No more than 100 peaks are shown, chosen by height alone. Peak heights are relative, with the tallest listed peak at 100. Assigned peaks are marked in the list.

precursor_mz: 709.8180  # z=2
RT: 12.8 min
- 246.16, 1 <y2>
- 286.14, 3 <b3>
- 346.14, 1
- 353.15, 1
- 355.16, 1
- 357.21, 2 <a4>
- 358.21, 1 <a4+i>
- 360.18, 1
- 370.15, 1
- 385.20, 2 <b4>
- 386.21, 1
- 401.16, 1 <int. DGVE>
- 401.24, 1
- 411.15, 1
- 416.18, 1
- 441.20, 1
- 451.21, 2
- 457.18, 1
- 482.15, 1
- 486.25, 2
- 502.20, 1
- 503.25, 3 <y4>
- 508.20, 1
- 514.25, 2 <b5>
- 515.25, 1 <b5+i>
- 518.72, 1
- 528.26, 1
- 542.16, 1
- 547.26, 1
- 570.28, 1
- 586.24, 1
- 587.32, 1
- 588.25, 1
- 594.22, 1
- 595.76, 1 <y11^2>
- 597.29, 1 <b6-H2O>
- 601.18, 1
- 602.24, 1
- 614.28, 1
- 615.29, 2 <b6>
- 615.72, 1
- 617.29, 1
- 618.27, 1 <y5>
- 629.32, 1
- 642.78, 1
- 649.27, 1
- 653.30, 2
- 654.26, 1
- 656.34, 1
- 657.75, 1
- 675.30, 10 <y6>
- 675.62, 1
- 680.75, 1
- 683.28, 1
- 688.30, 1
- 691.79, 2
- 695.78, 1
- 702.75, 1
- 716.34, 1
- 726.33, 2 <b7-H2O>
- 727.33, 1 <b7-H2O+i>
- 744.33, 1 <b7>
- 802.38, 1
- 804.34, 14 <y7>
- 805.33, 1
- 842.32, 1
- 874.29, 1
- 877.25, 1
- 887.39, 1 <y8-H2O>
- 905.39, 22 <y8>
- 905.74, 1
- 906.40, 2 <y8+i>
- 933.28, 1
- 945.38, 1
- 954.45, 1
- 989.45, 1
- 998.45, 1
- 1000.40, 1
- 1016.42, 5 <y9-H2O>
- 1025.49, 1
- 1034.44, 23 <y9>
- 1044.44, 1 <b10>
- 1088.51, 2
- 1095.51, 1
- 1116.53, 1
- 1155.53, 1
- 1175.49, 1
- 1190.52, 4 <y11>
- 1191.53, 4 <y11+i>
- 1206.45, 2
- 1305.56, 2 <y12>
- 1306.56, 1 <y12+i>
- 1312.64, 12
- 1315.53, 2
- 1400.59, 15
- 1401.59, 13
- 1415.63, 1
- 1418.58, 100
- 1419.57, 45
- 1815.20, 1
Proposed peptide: LDGVETEGDQEAR
Certainty: very high, 99%
Chemical formula: C56H91N17O26
Calculated mass: 1417.6321 Da
Precursor mass error: -7.5 ppm
Matched intensity: 31%
Cleavages seen: 11 of 12
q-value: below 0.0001
Source protein: BAG domain-containing protein (PDIGIT_LOCUS6119, A0A9W4UB68)
Taxon: Periconia digitata
Observed mass: 1417.621 Da
Order taken from the database: A12-R13

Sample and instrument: Origin (species): Periconia digitata. Sample conditions: strain: Y3 (CNCM I-4278); material: mycelium. Proteolysis: trypsin. Recorded on timsTOF Pro.